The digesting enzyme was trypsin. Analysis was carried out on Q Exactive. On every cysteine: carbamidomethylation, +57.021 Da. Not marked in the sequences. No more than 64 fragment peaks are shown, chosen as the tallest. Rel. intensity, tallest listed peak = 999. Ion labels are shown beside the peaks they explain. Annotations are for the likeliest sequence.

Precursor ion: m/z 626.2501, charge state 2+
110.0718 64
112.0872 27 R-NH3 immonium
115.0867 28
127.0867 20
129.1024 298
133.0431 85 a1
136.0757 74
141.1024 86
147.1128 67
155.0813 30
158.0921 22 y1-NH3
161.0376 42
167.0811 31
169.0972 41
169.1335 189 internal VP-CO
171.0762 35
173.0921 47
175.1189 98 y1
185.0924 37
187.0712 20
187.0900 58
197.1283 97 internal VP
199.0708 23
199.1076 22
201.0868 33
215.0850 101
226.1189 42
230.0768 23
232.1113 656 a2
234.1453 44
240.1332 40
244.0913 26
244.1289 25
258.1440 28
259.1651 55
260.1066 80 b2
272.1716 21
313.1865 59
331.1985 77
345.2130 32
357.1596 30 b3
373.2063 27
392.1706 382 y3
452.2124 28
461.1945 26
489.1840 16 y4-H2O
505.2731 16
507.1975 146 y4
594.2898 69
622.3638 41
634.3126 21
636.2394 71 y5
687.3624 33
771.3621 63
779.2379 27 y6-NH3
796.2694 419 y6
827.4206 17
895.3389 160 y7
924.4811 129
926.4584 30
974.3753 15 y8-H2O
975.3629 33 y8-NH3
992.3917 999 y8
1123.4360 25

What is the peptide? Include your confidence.
CVPVCEN(deam)GCR, almost certain, 99%

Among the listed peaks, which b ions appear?
b2 and b3.